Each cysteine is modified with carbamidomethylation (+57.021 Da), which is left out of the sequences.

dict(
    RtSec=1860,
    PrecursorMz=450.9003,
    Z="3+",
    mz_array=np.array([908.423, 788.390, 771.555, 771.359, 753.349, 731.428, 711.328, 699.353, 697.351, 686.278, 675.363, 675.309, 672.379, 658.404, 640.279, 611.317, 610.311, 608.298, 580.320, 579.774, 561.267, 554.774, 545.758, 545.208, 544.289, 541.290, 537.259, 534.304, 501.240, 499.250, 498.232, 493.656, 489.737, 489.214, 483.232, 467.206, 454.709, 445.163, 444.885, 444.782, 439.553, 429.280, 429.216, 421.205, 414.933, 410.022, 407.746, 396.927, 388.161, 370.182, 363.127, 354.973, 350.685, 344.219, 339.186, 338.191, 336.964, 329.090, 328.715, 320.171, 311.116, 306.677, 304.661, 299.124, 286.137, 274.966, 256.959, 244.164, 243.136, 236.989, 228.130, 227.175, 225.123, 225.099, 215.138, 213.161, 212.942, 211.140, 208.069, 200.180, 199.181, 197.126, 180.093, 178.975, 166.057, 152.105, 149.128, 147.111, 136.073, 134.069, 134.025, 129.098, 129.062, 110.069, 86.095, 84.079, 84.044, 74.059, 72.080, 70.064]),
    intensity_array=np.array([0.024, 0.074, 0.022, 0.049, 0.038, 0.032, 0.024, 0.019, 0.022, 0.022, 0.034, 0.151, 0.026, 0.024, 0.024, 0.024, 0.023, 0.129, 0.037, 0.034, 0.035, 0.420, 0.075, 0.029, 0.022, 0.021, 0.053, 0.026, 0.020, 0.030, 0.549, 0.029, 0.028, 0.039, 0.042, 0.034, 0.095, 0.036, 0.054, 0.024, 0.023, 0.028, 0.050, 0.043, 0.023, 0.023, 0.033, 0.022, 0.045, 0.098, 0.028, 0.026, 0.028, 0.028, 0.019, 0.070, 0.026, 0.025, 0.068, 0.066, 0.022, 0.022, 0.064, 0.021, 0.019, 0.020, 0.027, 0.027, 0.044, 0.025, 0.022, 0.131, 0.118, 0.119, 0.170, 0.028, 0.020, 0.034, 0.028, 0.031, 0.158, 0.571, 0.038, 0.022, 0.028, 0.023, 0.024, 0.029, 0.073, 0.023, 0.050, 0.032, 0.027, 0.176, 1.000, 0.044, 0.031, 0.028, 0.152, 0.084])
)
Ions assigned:
* 147.111 = y1+ +K
* 74.059 = y1++
* 608.298 = y5+
* 304.661 = y5++
* 771.359 = y6+ +Y
* 908.423 = y7+ +H
* 454.709 = y7++
* 498.232 = y8++ +S
* 554.774 = y9++ +L
* 370.182 = y9+++
* 611.317 = y10++ +I
* 243.136 = b2+ +EI
* 580.320 = b5+ +LSH
* 753.349 = y6-H2O+
* 225.123 = b2-H2O+
* 215.138 = a2+
* 444.885 = precursor-H2O+++
* 199.181 = int. IL-CO
* 225.099 = int. SH
* 227.175 = int. IL
* 388.161 = int. SHY
* 501.240 = int. LSHY
* 70.064 = P immonium
* 84.044 = E-H2O immonium
* 86.095 = L/I immonium
* 110.069 = H immonium
* 136.073 = Y immonium
Putative peptide: EILSHYPSNYK
Estimated probability: 90%
PTMs: none
Calculated monoisotopic mass: 1349.6616 Da
Mass error: +12.9 ppm
Bonds covered: 7 of 10
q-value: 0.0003
Observed mass: 1349.679 Da

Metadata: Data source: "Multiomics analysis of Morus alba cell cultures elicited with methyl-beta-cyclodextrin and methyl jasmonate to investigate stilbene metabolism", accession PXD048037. Species of origin: Morus alba. Sample conditions: material: suspension culture cells; extract: total protein, phenol extraction, tryptic digest. Protein cleavage by trypsin. Fragmentation: CID; instrument: 6550 iFunnel Q-TOF LC/MS.